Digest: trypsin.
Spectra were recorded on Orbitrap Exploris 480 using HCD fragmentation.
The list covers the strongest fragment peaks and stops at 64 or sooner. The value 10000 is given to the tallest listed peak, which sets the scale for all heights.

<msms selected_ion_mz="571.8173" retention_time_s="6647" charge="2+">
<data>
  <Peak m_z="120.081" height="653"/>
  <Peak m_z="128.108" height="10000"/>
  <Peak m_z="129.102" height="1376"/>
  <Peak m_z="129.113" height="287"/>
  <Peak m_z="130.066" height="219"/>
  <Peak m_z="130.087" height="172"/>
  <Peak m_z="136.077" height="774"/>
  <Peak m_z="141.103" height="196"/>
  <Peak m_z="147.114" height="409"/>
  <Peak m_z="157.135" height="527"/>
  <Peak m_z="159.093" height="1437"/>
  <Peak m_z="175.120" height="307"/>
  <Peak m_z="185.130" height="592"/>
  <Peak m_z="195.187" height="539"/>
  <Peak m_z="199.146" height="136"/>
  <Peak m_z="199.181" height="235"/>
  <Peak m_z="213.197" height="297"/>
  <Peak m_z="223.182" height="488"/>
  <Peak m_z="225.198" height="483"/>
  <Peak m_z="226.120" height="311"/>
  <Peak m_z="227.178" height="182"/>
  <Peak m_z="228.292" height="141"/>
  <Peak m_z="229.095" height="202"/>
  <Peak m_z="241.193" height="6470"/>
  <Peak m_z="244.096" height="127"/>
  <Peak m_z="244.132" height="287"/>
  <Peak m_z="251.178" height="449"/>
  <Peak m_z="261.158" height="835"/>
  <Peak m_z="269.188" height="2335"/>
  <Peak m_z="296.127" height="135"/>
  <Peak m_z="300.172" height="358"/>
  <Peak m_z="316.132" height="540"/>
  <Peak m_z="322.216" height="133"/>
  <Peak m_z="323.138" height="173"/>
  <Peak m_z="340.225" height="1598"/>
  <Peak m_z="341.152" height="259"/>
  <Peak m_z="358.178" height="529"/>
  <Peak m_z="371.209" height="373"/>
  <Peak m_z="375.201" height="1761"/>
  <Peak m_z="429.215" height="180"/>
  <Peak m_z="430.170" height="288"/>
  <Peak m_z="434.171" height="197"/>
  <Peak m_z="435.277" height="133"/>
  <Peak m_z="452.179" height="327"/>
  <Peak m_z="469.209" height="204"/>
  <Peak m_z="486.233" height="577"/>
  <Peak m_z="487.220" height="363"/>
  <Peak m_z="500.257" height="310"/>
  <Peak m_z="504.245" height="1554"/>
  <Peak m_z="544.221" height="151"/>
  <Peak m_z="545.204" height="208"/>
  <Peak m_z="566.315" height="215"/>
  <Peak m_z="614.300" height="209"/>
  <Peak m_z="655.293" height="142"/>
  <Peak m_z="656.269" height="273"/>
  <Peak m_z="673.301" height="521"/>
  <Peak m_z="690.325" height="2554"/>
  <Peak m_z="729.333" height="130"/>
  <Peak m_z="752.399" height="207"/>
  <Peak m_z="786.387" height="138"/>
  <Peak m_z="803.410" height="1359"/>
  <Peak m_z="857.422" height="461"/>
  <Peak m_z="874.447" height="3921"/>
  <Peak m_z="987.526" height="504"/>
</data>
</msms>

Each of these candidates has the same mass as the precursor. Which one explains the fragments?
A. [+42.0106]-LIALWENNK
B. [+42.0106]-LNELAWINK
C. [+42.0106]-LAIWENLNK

It's A: [+42.0106]-LIALWENNK. In terms of matched b and y ions, the counts are 10 for A, 3 for B and 5 for C.

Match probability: 0.85
Annotation: a1 128.108, y1-H2O 129.102, y1-NH3 130.087, y1 147.114, int. IA-CO 157.135, imm(W) 159.093, int. IA 185.130, int. NN 229.095, a2 241.193, int. EN 244.096, y2-NH3 244.132, b2-H2O 251.178, y2 261.158, b2 269.188, int. LW 300.172, int. WE 316.132, b3-H2O 322.216, b3 340.225, y3-NH3 358.178, int. ALW 371.209, y3 375.201, y7-NH3^2 429.215, y4-H2O 486.233, y4-NH3 487.220, int. ALWE 500.257, y4 504.245, int. WENN 544.221, y5-NH3 673.301, y5 690.325, y6-NH3 786.387, y6 803.410, y7-NH3 857.422, y7 874.447, y8 987.526